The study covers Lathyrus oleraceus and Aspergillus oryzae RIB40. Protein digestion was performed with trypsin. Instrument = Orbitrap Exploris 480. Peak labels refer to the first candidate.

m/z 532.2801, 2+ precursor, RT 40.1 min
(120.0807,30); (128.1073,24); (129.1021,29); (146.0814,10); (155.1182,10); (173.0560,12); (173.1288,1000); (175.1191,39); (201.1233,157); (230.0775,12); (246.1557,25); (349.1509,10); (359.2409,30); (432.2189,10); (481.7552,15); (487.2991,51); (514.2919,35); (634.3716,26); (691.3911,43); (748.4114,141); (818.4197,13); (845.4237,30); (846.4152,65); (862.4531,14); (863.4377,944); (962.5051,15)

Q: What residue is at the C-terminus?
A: R = arginine.

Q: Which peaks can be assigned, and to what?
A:
120.0807	imm. F
173.0560	internal N[+0.9840]G
173.1288	a(2)
175.1191	y(1)
201.1233	b(2)
230.0775	internal N[+0.9840]GG
246.1557	y(2)
359.2409	y(3)
432.2189	y(8)++
481.7552	y(9)++
487.2991	y(4)
634.3716	y(5)
691.3911	y(6)
748.4114	y(7)
846.4152	y(8)-NH3
863.4377	y(8)
962.5051	y(9)

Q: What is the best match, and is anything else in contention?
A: TVN[+0.9840]GGFQIAR (confident)

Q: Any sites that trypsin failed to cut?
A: Missed cleavages: none.

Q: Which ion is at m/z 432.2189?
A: The peak at m/z 432.2189 is the ion y(8)++, which here means the last 8 residues (NGGFQIAR), charge 2+.

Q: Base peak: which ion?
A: m/z 173.1288 is a(2): the first 2 residues (TV), charge 1+, minus CO.

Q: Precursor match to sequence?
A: The calculated m/z comes out at 532.2802, for an error of -0.2 ppm.